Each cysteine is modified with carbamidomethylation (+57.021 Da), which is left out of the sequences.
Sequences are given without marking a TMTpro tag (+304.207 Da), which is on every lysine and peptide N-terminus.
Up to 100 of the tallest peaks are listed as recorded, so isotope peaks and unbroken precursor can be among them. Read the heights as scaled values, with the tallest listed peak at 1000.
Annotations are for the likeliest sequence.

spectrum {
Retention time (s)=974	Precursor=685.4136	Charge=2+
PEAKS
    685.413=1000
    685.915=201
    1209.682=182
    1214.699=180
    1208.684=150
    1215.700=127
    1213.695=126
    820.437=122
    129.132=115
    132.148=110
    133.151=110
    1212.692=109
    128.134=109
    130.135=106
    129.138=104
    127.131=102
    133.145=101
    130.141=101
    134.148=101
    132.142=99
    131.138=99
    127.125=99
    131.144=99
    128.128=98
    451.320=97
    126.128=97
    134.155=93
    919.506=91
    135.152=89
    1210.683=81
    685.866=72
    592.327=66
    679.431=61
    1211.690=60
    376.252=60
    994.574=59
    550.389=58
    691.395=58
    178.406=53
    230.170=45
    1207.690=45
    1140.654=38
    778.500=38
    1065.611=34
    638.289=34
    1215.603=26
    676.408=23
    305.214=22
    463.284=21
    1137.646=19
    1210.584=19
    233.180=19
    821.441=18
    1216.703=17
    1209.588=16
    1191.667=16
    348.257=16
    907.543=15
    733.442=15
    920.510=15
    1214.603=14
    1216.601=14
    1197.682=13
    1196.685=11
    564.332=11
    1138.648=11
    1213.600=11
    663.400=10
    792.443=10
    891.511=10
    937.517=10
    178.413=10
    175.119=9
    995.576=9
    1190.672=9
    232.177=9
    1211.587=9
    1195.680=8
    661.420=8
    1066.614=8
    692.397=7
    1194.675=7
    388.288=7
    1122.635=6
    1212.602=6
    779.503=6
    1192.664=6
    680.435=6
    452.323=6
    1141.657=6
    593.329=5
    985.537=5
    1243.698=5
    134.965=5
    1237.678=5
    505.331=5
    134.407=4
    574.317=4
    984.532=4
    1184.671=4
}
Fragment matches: reporter 126.128, reporter 127.125, reporter 127.131, reporter 128.128, reporter 128.134, reporter 129.132, reporter 129.138, reporter 130.135, reporter 130.141, reporter 131.138, reporter 131.144, reporter 132.142, reporter 132.148, reporter 133.145, reporter 133.151, reporter 134.148, reporter 134.155, reporter 135.152, cleaved tag 305.214, a1 348.257, b1 376.252, y1 451.320, y1 isotope 452.323, b2 463.284, y2 550.389, a3 564.332, b3-H2O 574.317, b3 592.327, b3 isotope 593.329, y3-H2O 661.420, a4 663.400, precursor-H2O++ 676.408, y3 679.431, y3 isotope 680.435, precursor++ 685.413, precursor++ isotope 685.915, b4 691.395, b4 isotope 692.397, y4 778.500, y4 isotope 779.503, a5 792.443, b5 820.437, b5 isotope 821.441, a6 891.511, y5 907.543, b6 919.506, b6 isotope 920.510, y6 994.574, y6 isotope 995.576
Interpretation: ASEVEVK, probability 0.99
PTMs: only the fixed ones
Precursor mass error: +1.2 ppm
Matched intensity: 70%
Protein: Leucine-rich repeat flightless-interacting protein 1 (LRRFIP1, Q32MZ4)
Residues: 299-305

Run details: This sample is of Homo sapiens origin. Conditions of this sample: strain: HCT116; material: cell lysate; extract: soluble fraction after 48-58 °C heat gradient; multiplexed treatments: water control, O-acetyl-ADP-ribose, ADP-ribose, nicotinamide, NAD, AMP (1 mM each). Protease used: trypsin. Run on Orbitrap Fusion Lumos, fragmented with HCD.